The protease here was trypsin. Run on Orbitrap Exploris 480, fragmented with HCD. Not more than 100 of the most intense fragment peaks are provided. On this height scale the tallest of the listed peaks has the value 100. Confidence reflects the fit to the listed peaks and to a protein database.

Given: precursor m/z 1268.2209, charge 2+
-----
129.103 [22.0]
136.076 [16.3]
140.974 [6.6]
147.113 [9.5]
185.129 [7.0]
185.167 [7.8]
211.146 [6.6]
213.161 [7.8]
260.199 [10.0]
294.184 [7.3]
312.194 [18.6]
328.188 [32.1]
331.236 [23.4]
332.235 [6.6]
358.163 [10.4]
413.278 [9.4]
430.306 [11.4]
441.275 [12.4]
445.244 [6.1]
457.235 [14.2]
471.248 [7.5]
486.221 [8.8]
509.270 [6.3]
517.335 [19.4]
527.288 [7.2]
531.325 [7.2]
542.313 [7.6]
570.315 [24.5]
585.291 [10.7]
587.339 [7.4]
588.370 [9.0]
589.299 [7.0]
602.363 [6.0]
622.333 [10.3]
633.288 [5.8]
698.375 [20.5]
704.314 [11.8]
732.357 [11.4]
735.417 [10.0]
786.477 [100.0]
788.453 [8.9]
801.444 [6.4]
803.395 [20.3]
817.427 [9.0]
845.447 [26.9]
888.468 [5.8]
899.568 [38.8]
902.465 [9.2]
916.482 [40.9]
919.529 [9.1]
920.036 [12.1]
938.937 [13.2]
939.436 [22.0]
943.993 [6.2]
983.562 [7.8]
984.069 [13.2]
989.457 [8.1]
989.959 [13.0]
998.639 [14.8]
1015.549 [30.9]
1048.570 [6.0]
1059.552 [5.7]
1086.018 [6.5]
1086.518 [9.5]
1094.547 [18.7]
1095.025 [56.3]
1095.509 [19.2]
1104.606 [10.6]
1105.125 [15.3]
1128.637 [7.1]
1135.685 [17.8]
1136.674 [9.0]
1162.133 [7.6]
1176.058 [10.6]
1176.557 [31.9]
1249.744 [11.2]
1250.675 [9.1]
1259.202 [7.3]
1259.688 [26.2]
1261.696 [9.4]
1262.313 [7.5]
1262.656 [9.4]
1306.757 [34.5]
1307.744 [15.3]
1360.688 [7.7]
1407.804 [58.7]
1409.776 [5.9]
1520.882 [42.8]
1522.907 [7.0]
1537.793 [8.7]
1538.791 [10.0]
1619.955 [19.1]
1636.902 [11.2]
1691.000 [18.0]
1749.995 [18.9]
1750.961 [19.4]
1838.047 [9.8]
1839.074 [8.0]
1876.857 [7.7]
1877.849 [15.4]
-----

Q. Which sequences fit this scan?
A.
* IVDLEQFAVITGNHVLPTASVALK - secure

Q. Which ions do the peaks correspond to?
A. 786.477 y8+, 1407.804 y14+, 1520.882 y15+, 916.482 b8+, 899.568 y9+, 1306.757 y13+, 328.188 b3+, 1015.549 b9+, 845.447 b7+, 1259.688 precursor-NH3++, 570.315 b5+, 331.236 y3+, 129.103 y1-H2O+, 698.375 b6+, 517.335 y5+, 1619.955 y16+, 312.194 int. LPT, 1691.000 y17+, 1135.685 y11+, 998.639 y10+, 984.069 y19++ isotope, 441.275 b4+, 920.036 y18++ isotope, 430.306 y4+, 1249.744 y12+, 1636.902 b15+, 358.163 int. DLE, 1538.791 b14+ isotope, 260.199 y2+, 1838.047 y18+, 147.113 y1+, 413.278 y4-NH3+, 919.529 y18++, 588.370 y6+, 486.221 int. DLEQ, 1537.793 b14+, 185.167 a2+, 213.161 b2+, 983.562 y19++, 1162.133 y22++, 1259.202 precursor-H2O++, 294.184 int. LPT-H2O, 527.288 int. PTASVA, 1128.637 b10+, 185.129 int. AL, 211.146 int. LP

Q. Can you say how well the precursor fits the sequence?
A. Taking 1268.2127 as the calculated m/z, the error equals +6.5 ppm.

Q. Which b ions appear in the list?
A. b2, b3, b4, b5, b6, b7, b8, b9, b10, b14 and b15.